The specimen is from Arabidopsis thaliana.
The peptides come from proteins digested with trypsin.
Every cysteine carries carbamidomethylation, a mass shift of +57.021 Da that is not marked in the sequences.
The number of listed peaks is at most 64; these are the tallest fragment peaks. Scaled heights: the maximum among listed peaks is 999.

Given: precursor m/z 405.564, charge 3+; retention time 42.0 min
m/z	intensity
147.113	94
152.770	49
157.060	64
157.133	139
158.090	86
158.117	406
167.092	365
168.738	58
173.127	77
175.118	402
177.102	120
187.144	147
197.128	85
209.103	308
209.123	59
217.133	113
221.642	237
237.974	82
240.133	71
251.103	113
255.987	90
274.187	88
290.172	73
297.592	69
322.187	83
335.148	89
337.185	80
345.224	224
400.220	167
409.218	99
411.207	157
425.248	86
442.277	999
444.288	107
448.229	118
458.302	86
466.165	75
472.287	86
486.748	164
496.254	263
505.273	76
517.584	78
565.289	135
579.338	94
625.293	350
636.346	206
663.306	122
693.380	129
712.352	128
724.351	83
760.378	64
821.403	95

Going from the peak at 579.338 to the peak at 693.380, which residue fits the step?
Subtraction gives 114.042, which matches the residue mass of asparagine (N) (114.043).

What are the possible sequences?
- HAISLNHPGIR	0.99

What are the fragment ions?
y(1)-NH3 at 158.090, y(1) at 175.118, b(2) at 209.103, y(4)++ at 221.642, y(5)++ at 290.172, b(3) at 322.187, y(3) at 345.224, b(4) at 409.218, y(4)-NH3 at 425.248, y(4) at 442.277, y(5) at 579.338, b(6) at 636.346, y(6) at 693.380

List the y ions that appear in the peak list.
y1, y3, y4, y5 and y6.

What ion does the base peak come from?
The ion y(4) accounts for m/z 442.277: the last 4 residues (PGIR), charge 1+.

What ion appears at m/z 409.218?
The signal at m/z 409.218 corresponds to b(4), namely the first 4 residues (HAIS), charge 1+.